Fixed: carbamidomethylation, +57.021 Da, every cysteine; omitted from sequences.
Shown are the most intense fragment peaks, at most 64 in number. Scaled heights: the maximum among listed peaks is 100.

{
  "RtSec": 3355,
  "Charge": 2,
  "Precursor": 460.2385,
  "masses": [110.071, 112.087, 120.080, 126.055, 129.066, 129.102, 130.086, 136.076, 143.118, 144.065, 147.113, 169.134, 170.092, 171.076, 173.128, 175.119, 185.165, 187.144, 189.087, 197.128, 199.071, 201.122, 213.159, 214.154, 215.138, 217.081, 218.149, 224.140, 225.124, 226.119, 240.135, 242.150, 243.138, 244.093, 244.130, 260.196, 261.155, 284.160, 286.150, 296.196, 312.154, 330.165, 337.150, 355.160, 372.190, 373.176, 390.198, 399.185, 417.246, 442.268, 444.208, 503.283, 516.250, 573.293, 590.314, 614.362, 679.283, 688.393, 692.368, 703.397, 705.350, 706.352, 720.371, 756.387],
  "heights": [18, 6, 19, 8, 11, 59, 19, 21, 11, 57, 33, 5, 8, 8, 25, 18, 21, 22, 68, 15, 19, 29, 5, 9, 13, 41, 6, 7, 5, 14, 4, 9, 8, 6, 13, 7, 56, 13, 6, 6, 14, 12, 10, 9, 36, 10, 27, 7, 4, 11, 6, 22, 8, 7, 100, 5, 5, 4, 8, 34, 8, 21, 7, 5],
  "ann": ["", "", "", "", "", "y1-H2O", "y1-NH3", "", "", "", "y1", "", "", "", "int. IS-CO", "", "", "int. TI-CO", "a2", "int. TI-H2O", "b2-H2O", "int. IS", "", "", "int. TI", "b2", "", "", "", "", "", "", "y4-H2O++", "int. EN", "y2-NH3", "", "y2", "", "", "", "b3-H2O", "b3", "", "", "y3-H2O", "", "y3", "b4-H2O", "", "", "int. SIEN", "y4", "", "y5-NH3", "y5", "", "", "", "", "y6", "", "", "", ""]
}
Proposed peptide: DTISIENK
Probability: 99%
Elemental formula: C38H66N10O16
Calculated mass: 918.4658 Da
Share of listed intensity explained: 62%
Cleavages seen: 6 of 7
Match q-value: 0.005
From protein: Peptidyl-prolyl cis-trans isomerase FKBP9 (Fkbp9, Q9Z247)
Neutral mass: 918.462 Da

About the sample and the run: The analysed material came from Mus musculus. Digestion: trypsin. How were the spectra acquired? On Orbitrap Exploris 480, using HCD.